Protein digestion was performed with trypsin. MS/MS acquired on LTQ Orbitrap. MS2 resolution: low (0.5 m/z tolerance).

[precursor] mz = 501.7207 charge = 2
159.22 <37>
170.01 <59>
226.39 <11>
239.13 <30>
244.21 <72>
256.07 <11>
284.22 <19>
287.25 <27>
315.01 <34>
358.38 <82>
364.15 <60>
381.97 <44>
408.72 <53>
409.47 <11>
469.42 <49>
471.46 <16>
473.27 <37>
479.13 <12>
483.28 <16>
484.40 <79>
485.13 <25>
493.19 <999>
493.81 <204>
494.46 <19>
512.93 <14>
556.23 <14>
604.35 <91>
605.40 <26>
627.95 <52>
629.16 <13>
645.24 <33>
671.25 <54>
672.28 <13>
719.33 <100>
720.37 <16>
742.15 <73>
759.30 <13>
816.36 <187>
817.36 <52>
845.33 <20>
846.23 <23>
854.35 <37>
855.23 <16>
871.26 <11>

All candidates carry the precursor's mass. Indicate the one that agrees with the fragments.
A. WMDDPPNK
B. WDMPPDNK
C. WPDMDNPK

Option C.

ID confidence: confident
Peaks accounted for: prec-H2O(2+) at 493.19; y7 at 816.36; y6 at 719.33; y5 at 604.35; y3 at 358.38; y2 at 244.21; y7(2+) at 408.72; y7 13C at 817.36; y4 at 473.27; b5 at 645.24; y5 13C at 605.40; y6 13C at 720.37; b6 at 759.30